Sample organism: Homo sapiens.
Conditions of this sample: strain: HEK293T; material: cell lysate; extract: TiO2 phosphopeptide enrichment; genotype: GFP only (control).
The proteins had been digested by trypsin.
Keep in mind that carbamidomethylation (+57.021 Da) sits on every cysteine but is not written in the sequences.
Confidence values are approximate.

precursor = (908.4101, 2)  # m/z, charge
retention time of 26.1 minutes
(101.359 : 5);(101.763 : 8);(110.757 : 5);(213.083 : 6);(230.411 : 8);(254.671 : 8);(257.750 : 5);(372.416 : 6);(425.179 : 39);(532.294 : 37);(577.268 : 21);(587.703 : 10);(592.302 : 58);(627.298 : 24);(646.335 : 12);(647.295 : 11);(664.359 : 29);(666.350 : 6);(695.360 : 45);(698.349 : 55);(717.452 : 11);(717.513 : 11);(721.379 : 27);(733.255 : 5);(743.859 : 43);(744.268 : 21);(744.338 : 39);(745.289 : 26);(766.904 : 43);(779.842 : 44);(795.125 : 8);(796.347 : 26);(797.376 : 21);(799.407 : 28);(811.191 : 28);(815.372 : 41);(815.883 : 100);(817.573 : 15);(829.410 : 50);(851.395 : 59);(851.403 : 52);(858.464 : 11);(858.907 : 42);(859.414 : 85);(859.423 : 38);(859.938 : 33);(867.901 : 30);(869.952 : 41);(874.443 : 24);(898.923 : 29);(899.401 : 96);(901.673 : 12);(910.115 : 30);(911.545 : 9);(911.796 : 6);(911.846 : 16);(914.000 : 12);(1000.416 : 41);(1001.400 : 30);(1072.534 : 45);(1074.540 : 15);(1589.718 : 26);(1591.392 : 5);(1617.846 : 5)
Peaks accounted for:
| m/z | ion |
|---|---|
| 899.40 | p-H2O++ |
| 859.41 | p-H3PO4++ |
| 592.30 | y5 |
| 1072.53 | y11 |
| 815.37 | y16++ |
| 799.41 | y8-H2O |
| 874.44 | y9 |
| 577.27 | b6 |
| 744.27 | b7 |
Top hit: DAPVHGS[Phospho]PTGPGAWTASK (fairly confident)
Mods: phosphorylation on S7
Monoisotopic mass: 1814.7989 Da
Error: +3.7 ppm
Intensity explained: 24%
Cleavages seen: 5 of 17
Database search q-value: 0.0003
Organism: Homo sapiens
Neutral mass: 1814.806 Da
Order not shown by the fragments: D1-A2, P3-G6, P8-T9, G10-A13, W14-K18